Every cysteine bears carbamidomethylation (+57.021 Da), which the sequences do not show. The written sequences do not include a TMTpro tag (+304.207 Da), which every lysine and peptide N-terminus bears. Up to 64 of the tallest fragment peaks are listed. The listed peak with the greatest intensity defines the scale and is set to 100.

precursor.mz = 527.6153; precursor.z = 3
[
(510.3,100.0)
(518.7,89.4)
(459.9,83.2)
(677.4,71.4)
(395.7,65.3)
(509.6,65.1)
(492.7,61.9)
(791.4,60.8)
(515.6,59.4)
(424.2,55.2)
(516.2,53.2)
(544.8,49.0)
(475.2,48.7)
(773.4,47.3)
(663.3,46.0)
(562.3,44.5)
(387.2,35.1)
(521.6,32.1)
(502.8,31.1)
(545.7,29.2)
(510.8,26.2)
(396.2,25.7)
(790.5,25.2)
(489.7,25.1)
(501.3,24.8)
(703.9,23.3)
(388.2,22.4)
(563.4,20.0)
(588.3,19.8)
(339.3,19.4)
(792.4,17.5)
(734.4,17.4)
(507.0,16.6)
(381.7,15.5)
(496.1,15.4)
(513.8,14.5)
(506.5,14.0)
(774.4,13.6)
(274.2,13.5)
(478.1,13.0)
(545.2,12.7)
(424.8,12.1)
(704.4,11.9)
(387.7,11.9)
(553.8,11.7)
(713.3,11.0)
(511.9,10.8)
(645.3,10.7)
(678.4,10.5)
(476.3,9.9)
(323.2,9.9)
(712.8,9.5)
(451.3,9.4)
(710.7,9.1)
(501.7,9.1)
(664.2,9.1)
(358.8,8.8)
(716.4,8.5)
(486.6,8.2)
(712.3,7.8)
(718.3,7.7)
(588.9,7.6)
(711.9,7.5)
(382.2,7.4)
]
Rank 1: GGGSGGIGATSSNVR, 0.99
Theoretical neutral mass: 1579.8239 Da
Precursor error: +0.1 ppm
Matched intensity: 43%
Bond coverage: 10 of 14
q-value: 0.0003
Organism: Streptomyces formicae
Identified fragments: 274.2 -> y2; 388.2 -> y3; 475.2 -> y4; 562.3 -> y5; 663.3 -> y6; 734.4 -> y7; 791.4 -> y8; 509.6 -> y11²⁺; 677.4 -> b6; 790.5 -> b7; 395.7 -> b7²⁺; 424.2 -> b8²⁺; 459.9 -> b9²⁺; 703.9 -> b14²⁺; 645.3 -> y6-H2O or b13-H2O²⁺; 521.6 -> prec-H2O³⁺; 563.4 -> y5 isotope; 664.2 -> y6 isotope; 678.4 -> b6 isotope; 792.4 -> y8 isotope

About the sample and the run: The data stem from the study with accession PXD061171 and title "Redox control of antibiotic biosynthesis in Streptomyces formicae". Source species: Streptomyces formicae. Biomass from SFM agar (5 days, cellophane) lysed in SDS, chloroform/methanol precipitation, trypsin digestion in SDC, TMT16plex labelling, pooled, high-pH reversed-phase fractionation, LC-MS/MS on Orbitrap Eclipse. Enzymatic digestion was performed using trypsin. Peptides were fragmented with CID and the spectra were recorded on Orbitrap Eclipse. MS2 resolution: low (0.5 m/z tolerance).